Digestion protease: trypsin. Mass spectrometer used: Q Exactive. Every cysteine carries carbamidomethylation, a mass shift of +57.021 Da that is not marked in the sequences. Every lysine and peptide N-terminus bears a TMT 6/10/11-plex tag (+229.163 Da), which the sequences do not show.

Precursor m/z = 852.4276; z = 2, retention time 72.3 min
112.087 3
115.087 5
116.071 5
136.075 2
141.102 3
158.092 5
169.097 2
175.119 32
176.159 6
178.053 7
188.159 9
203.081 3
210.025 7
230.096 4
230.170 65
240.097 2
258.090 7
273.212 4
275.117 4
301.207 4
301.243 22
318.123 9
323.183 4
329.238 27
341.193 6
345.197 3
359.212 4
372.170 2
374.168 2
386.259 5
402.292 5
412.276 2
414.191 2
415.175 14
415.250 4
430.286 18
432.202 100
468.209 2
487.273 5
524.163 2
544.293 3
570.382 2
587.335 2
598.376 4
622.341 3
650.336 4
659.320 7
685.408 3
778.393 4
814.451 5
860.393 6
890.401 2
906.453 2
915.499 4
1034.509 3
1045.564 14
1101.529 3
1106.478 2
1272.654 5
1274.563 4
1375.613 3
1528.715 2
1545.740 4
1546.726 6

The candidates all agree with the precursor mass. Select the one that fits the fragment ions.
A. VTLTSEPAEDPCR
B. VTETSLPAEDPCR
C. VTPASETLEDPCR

Select C (VTPASETLEDPCR). A count of matched b and y ions gives 7 for A, 7 for B and 13 for C.

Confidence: 99%
Peak assignments: 112.09 = imm R-NH3, 141.10 = internal PA-CO, 158.09 = y1-NH3, 169.10 = internal PA, 175.12 = y1, 230.10 = internal PC-CO, 230.17 = intact tag, 258.09 = internal PC, 301.24 = a1, 318.12 = y2-NH3, 329.24 = b1, 402.29 = a2, 412.28 = b2-H2O, 414.19 = y3-H2O, 415.18 = y3-NH3, 430.29 = b2, 432.20 = y3, 570.38 = a4, 598.38 = b4, 685.41 = b5, 814.45 = b6, 890.40 = y7, 915.50 = b7, 1106.48 = y9, 1272.65 = b10, 1274.56 = y11, 1375.61 = y12